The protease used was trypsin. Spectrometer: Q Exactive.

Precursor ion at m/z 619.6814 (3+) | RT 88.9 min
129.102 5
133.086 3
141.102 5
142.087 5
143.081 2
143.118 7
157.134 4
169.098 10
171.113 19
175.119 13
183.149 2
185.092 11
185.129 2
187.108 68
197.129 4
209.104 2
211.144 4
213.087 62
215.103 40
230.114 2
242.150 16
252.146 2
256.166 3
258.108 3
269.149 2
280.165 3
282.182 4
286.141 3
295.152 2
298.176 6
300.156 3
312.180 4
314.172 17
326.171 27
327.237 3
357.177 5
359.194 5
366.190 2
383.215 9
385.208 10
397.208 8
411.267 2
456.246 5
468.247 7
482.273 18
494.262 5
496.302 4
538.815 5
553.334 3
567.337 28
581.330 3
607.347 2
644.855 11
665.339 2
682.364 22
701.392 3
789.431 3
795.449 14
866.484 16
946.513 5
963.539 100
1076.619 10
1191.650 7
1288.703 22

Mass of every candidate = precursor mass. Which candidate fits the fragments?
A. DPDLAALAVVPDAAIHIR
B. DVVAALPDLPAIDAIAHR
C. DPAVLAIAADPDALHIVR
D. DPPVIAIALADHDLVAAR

Answer: B
The number of matched b and y ions is 4 for A, 20 for B, 2 for C and 3 for D.

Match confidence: 99%
Assigned peaks:
175.119	y1
312.180	y2
383.215	y3
496.302	y4
567.337	y5
682.364	y6
795.449	y7
866.484	y8
963.539	y9
482.273	y9^2+
1076.619	y10
538.815	y10^2+
1191.650	y11
1288.703	y12
644.855	y12^2+
701.392	y13^2+
215.103	b2
314.172	b3
385.208	b4
456.246	b5
295.152	y2-NH3
366.190	y3-NH3
665.339	y6-NH3
946.513	y9-NH3
187.108	a2
141.102	internal-PA-CO
143.081	internal-AA
143.118	internal-VA-CO
157.134	internal-AL-CO
169.098	internal-PA
171.113	internal-VA
183.149	internal-LP-CO
185.092	internal-PD-CO
185.129	internal-AL
209.104	internal-AH
211.144	internal-LP
213.087	internal-PD
242.150	internal-VAA
256.166	internal-AAL
282.182	internal-ALP
300.156	internal-AID
326.171	internal-LPD
397.208	internal-ALPD
468.247	internal-PAIDA
494.262	internal-PDLPA
581.330	internal-PAIDAI
607.347	internal-PDLPAI